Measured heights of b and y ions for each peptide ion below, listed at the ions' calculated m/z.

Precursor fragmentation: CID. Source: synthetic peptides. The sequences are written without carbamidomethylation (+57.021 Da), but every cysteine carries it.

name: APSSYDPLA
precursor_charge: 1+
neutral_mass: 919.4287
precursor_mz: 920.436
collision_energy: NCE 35
mz;RA;Ion
256.129;2;b3
300.192;54;y3
343.161;15;b4
415.219;51;y4
506.225;51;b5
578.282;21;y5
621.251;999;b6
665.314;19;y6
718.304;12;b7
752.346;31;y7
831.388;381;b8
849.399;47;y8
$$$$

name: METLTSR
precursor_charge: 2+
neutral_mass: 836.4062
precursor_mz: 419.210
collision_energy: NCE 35
mz;RA;Ion
175.119;20;y1
261.090;522;b2
262.151;108;y2
289.169;12;y5^2+
362.138;103;b3
363.199;163;y3
475.222;25;b4
476.283;142;y4
576.270;51;b5
577.330;999;y5
663.302;12;b6
706.373;182;y6
$$$$

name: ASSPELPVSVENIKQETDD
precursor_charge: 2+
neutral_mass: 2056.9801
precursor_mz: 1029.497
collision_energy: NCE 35
mz;RA;Ion
343.161;1;b4
350.119;6;y3
472.204;25;b5
479.162;55;y4
546.246;2;y9^2+
585.288;117;b6
607.221;46;y5
639.296;8;y11^2+
682.341;8;b7
726.391;4;b14^2+
735.316;372;y6
737.357;40;y13^2+
781.409;114;b8
790.420;3;b15^2+
793.899;54;y14^2+
848.400;62;y7
854.941;77;b16^2+
858.420;9;y15^2+
868.441;32;b9
905.465;66;b17^2+
906.947;966;y16^2+
950.463;422;y17^2+
962.979;255;b18^2+
967.509;103;b10
1091.485;225;y9
1096.552;52;b11
1190.554;83;y10
1210.595;33;b12
1277.586;352;y11
1323.679;201;b13
1376.654;22;y12
1451.774;53;b14
1473.707;999;y13
1579.833;30;b15
1586.791;96;y14
1708.875;26;b16
1715.833;5;y15
1809.923;2;b17
1812.886;5;y16
$$$$

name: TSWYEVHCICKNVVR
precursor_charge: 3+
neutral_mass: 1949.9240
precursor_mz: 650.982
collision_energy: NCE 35
mz;RA;Ion
187.132;4;y3^2+
189.087;13;b2
244.153;5;y4^2+
274.187;21;y2
308.200;5;y5^2+
373.256;15;y3
375.166;34;b3
388.216;12;y6^2+
444.758;20;y7^2+
452.203;3;b7^2+
487.299;50;y4
524.773;121;y8^2+
532.219;11;b8^2+
538.230;30;b4
588.761;759;b9^2+
593.303;206;y9^2+
615.394;46;y5
642.837;294;y10^2+
667.272;10;b5
668.776;5;b10^2+
707.358;428;y11^2+
732.824;6;b11^2+
766.341;12;b6
775.424;41;y6
788.890;995;y12^2+
789.845;290;b12^2+
839.379;10;b13^2+
881.929;999;y13^2+
888.508;23;y7
888.913;23;b14^2+
903.400;31;b7
925.445;107;y14^2+
1048.539;20;y8
1063.430;5;b8
1176.514;7;b9
1185.598;6;y9
1284.666;2;y10
1336.545;5;b10
1413.709;1;y11
$$$$

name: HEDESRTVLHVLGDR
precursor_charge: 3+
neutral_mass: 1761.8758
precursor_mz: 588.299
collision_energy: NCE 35
mz;RA;Ion
174.087;4;y3^2+
175.119;57;y1
256.093;11;b4^2+
267.109;107;b2
280.164;3;y5^2+
290.146;2;y2
347.167;53;y3
348.693;58;y6^2+
377.659;42;b6^2+
382.136;62;b3
405.235;28;y7^2+
428.183;43;b7^2+
460.251;243;y4
477.717;91;b8^2+
505.293;29;y9^2+
511.178;119;b4
534.259;158;b9^2+
559.320;209;y5
583.344;24;y10^2+
598.210;3;b5
602.789;239;b10^2+
626.860;422;y11^2+
652.323;199;b11^2+
691.381;333;y12^2+
696.379;134;y6
708.865;107;b12^2+
737.376;21;b13^2+
748.894;999;y13^2+
754.311;18;b6
794.889;420;b14^2+
809.463;80;y7
813.416;837;y14^2+
855.359;8;b7
908.531;17;y8
954.428;22;b8
1009.579;19;y9
1067.512;103;b9
1204.571;4;b10
1252.712;1;y11
$$$$

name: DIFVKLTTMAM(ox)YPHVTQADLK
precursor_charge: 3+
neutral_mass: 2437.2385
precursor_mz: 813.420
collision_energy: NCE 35
mz;RA;Ion
229.118;7;b2
260.197;186;y2
302.179;7;b5^2+
338.187;7;y6^2+
358.721;7;b6^2+
375.224;37;y3
376.187;212;b3
409.245;27;b7^2+
446.261;30;y4
456.251;28;y8^2+
475.255;133;b4
504.777;88;y9^2+
525.289;47;b9^2+
574.320;53;y5
586.309;112;y10^2+
603.350;55;b5
634.325;81;b11^2+
659.827;61;y11^2+
675.367;176;y6
716.434;165;b6
760.865;244;y13^2+
774.436;140;y7
811.389;5;y14^2+
817.482;12;b7
832.912;73;b14^2+
861.913;347;y15^2+
911.495;92;y8
918.455;584;y16^2+
918.529;584;b8
932.970;52;b16^2+
1008.547;311;y9
1032.037;99;y18^2+
1032.518;207;b18^2+
1049.570;75;b9
1090.032;999;b19^2+
1146.574;110;b20^2+
1171.611;142;y10
1267.642;47;b11
1318.646;36;y11
1389.683;7;y12
1430.706;75;b12
1527.759;6;b13
1664.818;2;b14
$$$$

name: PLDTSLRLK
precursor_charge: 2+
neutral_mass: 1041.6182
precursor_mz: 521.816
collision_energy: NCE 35
mz;RA;Ion
147.113;5;y1
211.144;195;b2
260.197;43;y2
265.195;1;y4^2+
308.711;7;y5^2+
326.171;274;b3
359.235;23;y6^2+
392.222;58;b7^2+
416.298;192;y3
416.748;192;y7^2+
427.219;80;b4
448.764;75;b8^2+
473.290;154;y8^2+
514.251;50;b5
529.382;111;y4
616.414;233;y5
627.335;20;b6
717.462;409;y6
783.436;120;b7
832.489;999;y7
896.520;120;b8
945.573;146;y8
$$$$

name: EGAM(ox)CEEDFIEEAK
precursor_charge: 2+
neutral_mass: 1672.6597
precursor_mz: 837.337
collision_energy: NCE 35
mz;RA;Ion
347.193;218;y3
405.144;66;b4
426.211;19;y7^2+
476.235;999;y4
555.253;38;y9^2+
565.174;47;b5
589.319;461;y5
694.217;31;b6
708.786;549;y11^2+
736.388;585;y6
744.305;273;y12^2+
772.816;35;y13^2+
823.260;64;b7
851.415;821;y7
938.287;108;b8
980.457;721;y8
1085.355;76;b9
1109.500;398;y9
1198.439;175;b10
1269.530;659;y10
1327.482;75;b11
1416.566;7;y11
1456.524;87;b12
1527.561;92;b13
$$$$

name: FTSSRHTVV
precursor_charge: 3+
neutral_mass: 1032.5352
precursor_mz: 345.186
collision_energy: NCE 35
mz;RA;Ion
118.086;230;y1
217.155;53;y2
228.134;8;y4^2+
249.123;161;b2
306.185;196;y5^2+
318.202;19;y3
336.155;258;b3
358.677;49;b6^2+
393.217;612;y7^2+
409.201;314;b7^2+
423.187;13;b4
443.741;754;y8^2+
455.261;52;y4
458.735;999;b8^2+
579.289;6;b5
611.362;3;y5
698.394;2;y6
716.347;2;b6
785.426;1;y7
817.395;1;b7
$$$$

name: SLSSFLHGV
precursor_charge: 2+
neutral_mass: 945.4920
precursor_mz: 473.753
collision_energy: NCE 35
mz;RA;Ion
175.108;12;y2
201.123;311;b2
213.129;2;y4^2+
286.663;3;y5^2+
288.155;62;b3
312.167;51;y3
330.179;3;y6^2+
373.695;68;y7^2+
375.187;22;b4
415.214;40;b8^2+
425.251;115;y4
430.237;14;y8^2+
522.256;33;b5
572.319;82;y5
635.340;16;b6
659.351;129;y6
746.383;999;y7
772.399;18;b7
829.420;8;b8
859.467;1;y8
$$$$